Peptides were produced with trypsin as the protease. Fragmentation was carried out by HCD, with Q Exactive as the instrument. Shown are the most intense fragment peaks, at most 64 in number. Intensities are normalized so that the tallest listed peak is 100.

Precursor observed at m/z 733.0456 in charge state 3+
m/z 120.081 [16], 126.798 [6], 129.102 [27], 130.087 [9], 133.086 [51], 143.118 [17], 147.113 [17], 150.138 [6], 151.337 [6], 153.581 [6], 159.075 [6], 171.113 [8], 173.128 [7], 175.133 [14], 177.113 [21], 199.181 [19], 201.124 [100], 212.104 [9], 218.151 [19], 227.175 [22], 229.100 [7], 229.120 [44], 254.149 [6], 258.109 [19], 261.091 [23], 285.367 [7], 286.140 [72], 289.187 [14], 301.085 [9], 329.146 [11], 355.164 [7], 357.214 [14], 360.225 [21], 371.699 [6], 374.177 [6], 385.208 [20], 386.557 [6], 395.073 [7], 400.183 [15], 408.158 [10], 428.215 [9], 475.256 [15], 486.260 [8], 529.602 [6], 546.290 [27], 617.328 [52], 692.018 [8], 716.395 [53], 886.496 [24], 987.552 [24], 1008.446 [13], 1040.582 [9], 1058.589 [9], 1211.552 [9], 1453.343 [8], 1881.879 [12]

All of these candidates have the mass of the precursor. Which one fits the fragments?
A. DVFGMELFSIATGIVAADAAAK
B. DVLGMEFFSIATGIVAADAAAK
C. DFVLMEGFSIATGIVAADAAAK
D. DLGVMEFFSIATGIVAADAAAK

Which one? D, DLGVMEFFSIATGIVAADAAAK.

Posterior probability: 0.99
What each peak is: 147.113 [y1], 218.151 [y2], 289.187 [y3], 360.225 [y4], 475.256 [y5], 546.290 [y6], 617.328 [y7], 716.395 [y8], 886.496 [y10], 987.552 [y11], 1058.589 [y12], 229.120 [b2], 286.140 [b3], 385.208 [b4], 129.102 [y1-H2O], 130.087 [y1-NH3], 1040.582 [y12-H2O], 1008.446 [b9-H2O], 201.124 [a2], 357.214 [a4], 143.118 [LG-CO internal], 159.075 [TG internal], 171.113 [LG internal], 258.109 [AAD internal], 261.091 [ME internal], 329.146 [AADA internal], 408.158 [MEF internal], 120.081 [immonium F]